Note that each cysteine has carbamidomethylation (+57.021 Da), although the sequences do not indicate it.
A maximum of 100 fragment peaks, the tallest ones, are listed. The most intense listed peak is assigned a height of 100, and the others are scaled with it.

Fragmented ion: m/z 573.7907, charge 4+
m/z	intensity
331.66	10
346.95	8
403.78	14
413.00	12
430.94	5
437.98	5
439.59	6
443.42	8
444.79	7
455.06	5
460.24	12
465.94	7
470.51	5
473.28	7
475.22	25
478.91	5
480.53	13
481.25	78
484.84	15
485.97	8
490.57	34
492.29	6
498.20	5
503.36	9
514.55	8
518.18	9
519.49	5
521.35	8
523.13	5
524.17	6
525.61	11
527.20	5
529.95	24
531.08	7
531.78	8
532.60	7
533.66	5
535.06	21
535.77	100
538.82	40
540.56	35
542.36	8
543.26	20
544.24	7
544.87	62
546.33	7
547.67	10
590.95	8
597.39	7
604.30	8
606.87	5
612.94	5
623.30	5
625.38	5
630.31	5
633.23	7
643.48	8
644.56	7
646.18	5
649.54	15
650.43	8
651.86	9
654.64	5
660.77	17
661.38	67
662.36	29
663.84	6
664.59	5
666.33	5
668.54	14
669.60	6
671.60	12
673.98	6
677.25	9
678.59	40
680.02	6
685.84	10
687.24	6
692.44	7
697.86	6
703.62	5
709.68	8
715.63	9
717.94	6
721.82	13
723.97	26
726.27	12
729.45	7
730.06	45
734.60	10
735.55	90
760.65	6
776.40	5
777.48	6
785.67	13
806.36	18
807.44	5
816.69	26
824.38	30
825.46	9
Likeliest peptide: DRYEQKKPFYLYTGRGPSS
ID confidence: confident, 99%
Modifications: none
Calculated mass: 2291.1335 Da
Mass error: +0.1 ppm
Explained intensity: 28%
Bonds covered: 6 of 18
Organism: Schizosaccharomyces pombe
Ions assigned: 490.57 -> b11^3+, 503.36 -> y5, 543.26 -> y6-17, 544.24 -> y6-17 M+1, 544.87 -> b12^3+, 661.38 -> y7, 662.36 -> y7 M+1, 678.59 -> b10^2+, 692.44 -> b5, 730.06 -> b18^3+, 806.36 -> y8-18, 807.44 -> y8-18 M+1, 816.69 -> b12^2+, 824.38 -> y8, 825.46 -> y8 M+1

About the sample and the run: Biological source: Schizosaccharomyces pombe OY26. The proteins had been digested by Asp-N. Fragment spectra were generated by CID and measured on LTQ Orbitrap Elite. Fragment tolerance: 0.5 m/z.